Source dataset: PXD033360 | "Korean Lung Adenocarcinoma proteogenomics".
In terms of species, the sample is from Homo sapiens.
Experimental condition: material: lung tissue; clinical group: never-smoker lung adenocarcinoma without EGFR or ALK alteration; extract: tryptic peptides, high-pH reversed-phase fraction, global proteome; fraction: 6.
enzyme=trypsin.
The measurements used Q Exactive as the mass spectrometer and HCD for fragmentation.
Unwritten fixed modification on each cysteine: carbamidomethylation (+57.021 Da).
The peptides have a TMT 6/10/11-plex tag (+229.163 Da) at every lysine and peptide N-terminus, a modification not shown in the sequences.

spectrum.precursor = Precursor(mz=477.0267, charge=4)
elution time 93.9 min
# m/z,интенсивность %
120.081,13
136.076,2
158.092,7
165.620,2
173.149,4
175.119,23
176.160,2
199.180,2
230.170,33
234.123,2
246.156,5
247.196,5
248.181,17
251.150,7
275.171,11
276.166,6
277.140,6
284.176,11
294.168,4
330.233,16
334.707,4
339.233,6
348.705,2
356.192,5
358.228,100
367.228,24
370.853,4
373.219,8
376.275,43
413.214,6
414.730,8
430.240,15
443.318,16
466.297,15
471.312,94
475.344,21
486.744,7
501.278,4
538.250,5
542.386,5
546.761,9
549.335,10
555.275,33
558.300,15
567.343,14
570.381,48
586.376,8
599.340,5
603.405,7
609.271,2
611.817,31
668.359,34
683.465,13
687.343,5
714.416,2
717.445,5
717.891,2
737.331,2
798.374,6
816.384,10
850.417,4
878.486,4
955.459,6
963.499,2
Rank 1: QLVLLHREEGAGPTR
Match probability: 99%
Other contenders: -
Elemental formula: C80[13C]4H142N25[15N]O24
Calculated monoisotopic mass: 1904.0795 Da
Mass error: -0.9 ppm
Intensity explained: 67%
Bonds covered: 14 of 14
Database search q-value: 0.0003
Protein: Patatin-like phospholipase domain-containing protein 6 (PNPLA6, Q8IY17)
Residues: 903-917
Organism: Homo sapiens
Order taken from the database: none
Annotated peaks: 175.119 [y1 +R], 276.166 [y2 +T], 373.219 [y3 +P], 430.240 [y4 +G], 501.278 [y5 +A], 558.300 [y6 +G], 687.343 [y7 +E], 816.384 [y8 +E], 486.744 [y9^2 +R], 555.275 [y10^2 +H], 611.817 [y11^2 +L], 668.359 [y12^2 +L], 717.891 [y13^2 +V], 358.228 [b1 +Q], 471.312 [b2 +L], 570.381 [b3 +V], 683.465 [b4 +L], 158.092 [y1-NH3], 356.192 [y3-NH3], 413.214 [y4-NH3], 798.374 [y8-H2O], 955.459 [y9-NH3], 546.761 [y10-NH3^2], 330.233 [a1], 443.318 [a2], 542.386 [a3], 251.150 [int. LH], 294.168 [int. HR], 230.170 [intact tag]
Further peaks fit a co-eluting peptide: HVTFNQVK/3 at m/z 477.62, with 376.275 [y1], 466.297 [b2], 475.344 [y2], 567.343 [b3], 603.405 [y3], 714.416 [b4], 717.445 [y4]